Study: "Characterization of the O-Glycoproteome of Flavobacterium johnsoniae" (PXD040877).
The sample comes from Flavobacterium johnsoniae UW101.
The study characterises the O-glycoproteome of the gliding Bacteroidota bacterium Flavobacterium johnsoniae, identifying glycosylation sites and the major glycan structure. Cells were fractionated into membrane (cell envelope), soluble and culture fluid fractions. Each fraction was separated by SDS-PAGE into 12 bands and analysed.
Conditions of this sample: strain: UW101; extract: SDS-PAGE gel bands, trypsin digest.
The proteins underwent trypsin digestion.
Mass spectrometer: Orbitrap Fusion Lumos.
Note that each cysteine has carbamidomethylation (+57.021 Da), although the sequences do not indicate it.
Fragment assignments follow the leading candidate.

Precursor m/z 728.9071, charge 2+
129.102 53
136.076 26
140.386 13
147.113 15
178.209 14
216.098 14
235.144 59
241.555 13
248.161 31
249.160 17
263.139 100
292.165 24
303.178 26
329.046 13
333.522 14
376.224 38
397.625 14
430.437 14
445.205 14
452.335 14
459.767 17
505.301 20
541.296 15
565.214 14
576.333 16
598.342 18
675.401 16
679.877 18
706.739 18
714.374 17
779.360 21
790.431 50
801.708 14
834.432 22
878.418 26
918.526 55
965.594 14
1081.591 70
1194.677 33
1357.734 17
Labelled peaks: {"147.113": "y1", "248.161": "y2", "505.301": "y5", "576.333": "y6", "675.401": "y7", "790.431": "y8", "918.526": "y9", "459.767": "y9^2", "1081.591": "y10", "541.296": "y10^2", "1194.677": "y11", "1357.734": "y12", "263.139": "b2", "376.224": "b3", "129.102": "y1-18", "235.144": "a2", "216.098": "int(ASG)", "292.165": "int(YK)", "136.076": "imm(Y)"}
Call: VYLYKDVASGITK
How sure: 0.99
Alternative assignments: nothing close
Chemical formula: C68H109N15O20
Monoisotopic mass: 1455.7973 Da
Precursor mass error: +1.6 ppm
Matched intensity: 66%
Bond coverage: 10 of 12
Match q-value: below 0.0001
Protein: VWFA domain-containing protein (Fjoh_2058, A5FI82)
Protein positions: 1333-1345
Protein's organism: Flavobacterium johnsoniae